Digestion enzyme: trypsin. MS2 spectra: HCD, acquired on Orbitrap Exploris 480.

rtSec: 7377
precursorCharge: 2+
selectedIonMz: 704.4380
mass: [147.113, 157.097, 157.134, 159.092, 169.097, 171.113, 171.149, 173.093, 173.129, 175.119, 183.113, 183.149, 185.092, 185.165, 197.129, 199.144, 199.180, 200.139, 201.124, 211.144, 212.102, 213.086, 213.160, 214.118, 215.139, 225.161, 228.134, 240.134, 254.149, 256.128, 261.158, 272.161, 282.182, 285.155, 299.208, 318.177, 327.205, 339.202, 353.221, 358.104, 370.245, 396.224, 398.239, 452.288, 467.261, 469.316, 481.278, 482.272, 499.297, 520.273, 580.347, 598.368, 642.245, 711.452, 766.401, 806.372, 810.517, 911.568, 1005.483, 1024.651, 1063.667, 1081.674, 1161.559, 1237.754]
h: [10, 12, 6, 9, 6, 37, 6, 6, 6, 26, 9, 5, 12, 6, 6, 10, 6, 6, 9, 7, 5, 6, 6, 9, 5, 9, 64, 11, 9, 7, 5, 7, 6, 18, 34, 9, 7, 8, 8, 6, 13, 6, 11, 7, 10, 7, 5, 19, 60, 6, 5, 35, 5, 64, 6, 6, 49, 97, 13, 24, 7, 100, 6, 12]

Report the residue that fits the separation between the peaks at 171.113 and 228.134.
A gap of 57.021 fits glycine (G), residue mass 57.021.

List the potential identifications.
VAGVGLTVLVPNLR, probability 99%

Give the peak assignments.
157.097 -> int(GV), 171.113 -> b2, 173.129 -> int(TV-CO), 175.119 -> y1, 183.113 -> int(TV-H2O), 185.165 -> int(VL-CO), 197.129 -> int(VP), 200.139 -> a3, 201.124 -> int(TV), 212.102 -> int(PN), 213.160 -> int(VL), 214.118 -> int(GVG), 215.139 -> int(LT), 228.134 -> b3, 254.149 -> int(GLT-H2O), 272.161 -> int(GLT), 285.155 -> int(AGVG), 299.208 -> a4, 327.205 -> b4, 482.272 -> y4-NH3, 499.297 -> y4, 580.347 -> b7-H2O, 711.452 -> y6, 810.517 -> b9, 911.568 -> y8, 1024.651 -> y9, 1063.667 -> y10-H2O, 1081.674 -> y10, 1237.754 -> y12

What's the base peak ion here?
m/z 1081.674 = y10; the last 10 residues (GLTVLVPNLR), charge 1+.

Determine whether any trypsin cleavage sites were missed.
None were missed.

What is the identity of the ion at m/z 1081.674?
It is y10 at m/z 1081.674: the last 10 residues (GLTVLVPNLR), charge 1+.